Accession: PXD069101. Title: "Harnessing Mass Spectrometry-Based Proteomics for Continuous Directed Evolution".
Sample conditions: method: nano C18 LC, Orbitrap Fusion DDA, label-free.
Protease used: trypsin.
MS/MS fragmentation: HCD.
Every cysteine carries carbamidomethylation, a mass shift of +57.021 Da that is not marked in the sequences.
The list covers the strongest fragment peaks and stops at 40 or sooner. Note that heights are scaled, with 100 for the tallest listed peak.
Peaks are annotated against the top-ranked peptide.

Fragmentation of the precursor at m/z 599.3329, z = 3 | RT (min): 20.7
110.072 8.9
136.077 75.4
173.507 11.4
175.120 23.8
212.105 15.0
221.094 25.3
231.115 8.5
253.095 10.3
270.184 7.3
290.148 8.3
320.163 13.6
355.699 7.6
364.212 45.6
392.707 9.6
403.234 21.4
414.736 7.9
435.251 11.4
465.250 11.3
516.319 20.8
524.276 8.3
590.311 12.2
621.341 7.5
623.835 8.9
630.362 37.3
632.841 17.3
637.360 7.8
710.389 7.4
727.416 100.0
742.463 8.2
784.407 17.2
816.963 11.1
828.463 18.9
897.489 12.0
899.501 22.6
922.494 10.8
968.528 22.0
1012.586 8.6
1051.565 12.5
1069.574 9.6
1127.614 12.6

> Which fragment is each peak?
m/z 110.072: imm. H
m/z 136.077: imm. Y
m/z 175.120: y1
m/z 212.105: int(PN)
m/z 221.094: b2
m/z 253.095: int(HD)
m/z 270.184: int(GVI)
m/z 290.148: y2
m/z 320.163: b3
m/z 355.699: y6-NH3++
m/z 364.212: y6++
m/z 392.707: b7++
m/z 403.234: y3
m/z 414.736: y7++
m/z 465.250: int(IVHD)
m/z 516.319: y4
m/z 623.835: y11-H2O++
m/z 630.362: y5
m/z 632.841: y11++
m/z 710.389: y6-NH3
m/z 727.416: y6
m/z 784.407: b7
m/z 816.963: y15++
m/z 828.463: y7
m/z 897.489: b8
m/z 899.501: y8
m/z 968.528: b9
m/z 1012.586: y9
m/z 1051.565: b10-H2O
m/z 1069.574: b10
m/z 1127.614: y10

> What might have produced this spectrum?
YGVIVHDIATPNLIDR
Chance of being right: 99%
Other contenders: nothing close

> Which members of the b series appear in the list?
b2, b3, b7, b8, b9 and b10.

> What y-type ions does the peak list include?
y1, y2, y3, y4, y5, y6, y7, y8, y9, y10, y11 and y15.

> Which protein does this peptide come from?
Mannose-1-phosphate guanyltransferase (PSA1, P41940), residues 144 to 159.